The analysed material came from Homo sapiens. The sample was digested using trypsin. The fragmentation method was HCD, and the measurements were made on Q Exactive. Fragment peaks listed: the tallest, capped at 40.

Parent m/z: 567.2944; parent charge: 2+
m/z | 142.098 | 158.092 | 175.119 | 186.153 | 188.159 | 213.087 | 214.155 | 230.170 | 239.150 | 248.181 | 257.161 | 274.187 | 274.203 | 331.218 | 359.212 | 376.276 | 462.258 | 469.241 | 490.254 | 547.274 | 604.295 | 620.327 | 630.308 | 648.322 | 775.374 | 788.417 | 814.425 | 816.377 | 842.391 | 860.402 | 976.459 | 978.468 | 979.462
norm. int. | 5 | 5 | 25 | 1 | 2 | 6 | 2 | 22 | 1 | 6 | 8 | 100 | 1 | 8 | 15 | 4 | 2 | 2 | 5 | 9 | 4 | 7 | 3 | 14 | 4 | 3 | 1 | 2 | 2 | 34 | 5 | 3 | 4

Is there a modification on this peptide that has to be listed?
Yep: a TMT 6/10/11-plex tag on the N-terminus.

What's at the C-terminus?
It is arginine (R).

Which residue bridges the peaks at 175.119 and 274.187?
The peaks are 99.068 apart, matching valine (V) with residue mass 99.068.

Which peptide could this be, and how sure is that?
[TMT6plex]-EMGTPDVR
How sure: almost certain, 99%

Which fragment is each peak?
274.187 is y(2)+, 860.402 is b(6)+, 175.119 is y(1)+, 230.170 is tag ion, 359.212 is b(1)+, 648.322 is b(4)+, 547.274 is b(3)+, 331.218 is a(1)+, 257.161 is y(2)-NH3+, 620.327 is a(4)+, 213.087 is internal PD, 490.254 is b(2)+, 158.092 is y(1)-NH3+, 775.374 is y(7)+, 630.308 is b(4)-H2O+, 462.258 is a(2)+, 469.241 is y(4)-NH3+, 842.391 is b(6)-H2O+

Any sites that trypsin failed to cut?
There are none.

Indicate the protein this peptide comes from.
Large ribosomal subunit protein eL31 (RPL31, P62899), residues 56 to 63.

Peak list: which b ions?
b1, b2, b3, b4 and b6.